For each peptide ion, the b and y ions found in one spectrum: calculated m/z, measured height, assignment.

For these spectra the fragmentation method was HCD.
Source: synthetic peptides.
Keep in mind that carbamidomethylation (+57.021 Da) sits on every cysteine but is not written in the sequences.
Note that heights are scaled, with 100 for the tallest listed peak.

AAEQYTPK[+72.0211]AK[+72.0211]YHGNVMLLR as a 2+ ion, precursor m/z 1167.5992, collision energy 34
143.0815	50	b2
175.1190	57	y1
272.1241	52	b3
288.2030	17	y2
400.1827	59	b4
532.3276	29	y4
563.2460	26	b5
802.4604	83	y7
835.9560	51	y13++
886.4798	23	y14++
939.5193	75	y8
1102.5826	66	y9
1302.6987	59	y10
1373.7358	57	y11
1670.9047	100	y13

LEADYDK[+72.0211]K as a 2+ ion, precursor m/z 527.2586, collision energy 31
147.1128	31	y1
243.1339	72	b2
314.1711	4	b3
347.2289	67	y2
370.6767	1	y5++
406.1953	3	y6++
429.1980	4	b4
462.2558	19	y3
470.7166	6	y7++
592.2613	2	b5
625.3192	30	y4
707.2883	1	b6
740.3461	26	y5
811.3832	100	y6
940.4258	32	y7

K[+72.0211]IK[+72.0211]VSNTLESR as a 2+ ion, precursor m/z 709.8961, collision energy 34
175.1190	20	y1
262.1510	16	y2
314.2074	27	b2
391.1936	5	y3
504.2776	2	y4
514.3235	30	b3
553.2960	2	y9++
605.3253	5	y5
609.8381	2	y10++
613.3920	2	b4
719.3682	9	y6
806.4003	67	y7
905.4687	64	y8
1105.5848	100	y9
1218.6688	13	y10

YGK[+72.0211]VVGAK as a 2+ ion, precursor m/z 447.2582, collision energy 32
147.1128	25	y1
218.1499	12	y2
221.0921	20	b2
237.1577	1	y5++
275.1714	45	y3
310.1761	1	b5++
337.2158	9	y6++
365.7265	4	y7++
374.2398	35	y4
421.2082	38	b3
473.3082	42	y5
520.2766	7	b4
619.3450	2	b5
673.4243	32	y6
676.3665	1	b6
730.4457	100	y7
747.4036	1	b7

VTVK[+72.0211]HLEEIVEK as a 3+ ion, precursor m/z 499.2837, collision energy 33
147.1128	45	y1
201.1234	49	b2
276.1554	49	y2
300.1918	15	b3
375.2238	34	y3
488.3079	14	y4
498.7717	63	y8++
504.7717	2	b8++
598.8297	100	y9++
617.3505	20	y5
637.3668	3	b5
648.3639	42	y10++
698.8878	73	y11++
746.3931	42	y6
859.4771	65	y7
996.5360	91	y8
1008.5360	9	b8
1121.6201	16	b9
1196.6521	27	y9

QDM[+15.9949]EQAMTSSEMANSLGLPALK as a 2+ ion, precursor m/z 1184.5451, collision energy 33
147.1128	11	y1
244.0928	6	b2
260.1969	15	y2
391.1282	8	b3
428.2867	100	y4
520.1708	7	b4
541.3708	10	y5
598.3923	19	y6
711.4763	7	y7
798.5084	15	y8
1518.7832	7	y15

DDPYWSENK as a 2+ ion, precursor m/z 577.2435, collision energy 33
147.1128	28	y1
231.0612	19	b2
261.1557	35	y2
328.1139	21	b3
390.1983	9	y3
462.2165	60	y7++
477.2303	69	y4
663.3097	100	y5
826.3730	71	y6
923.4258	41	y7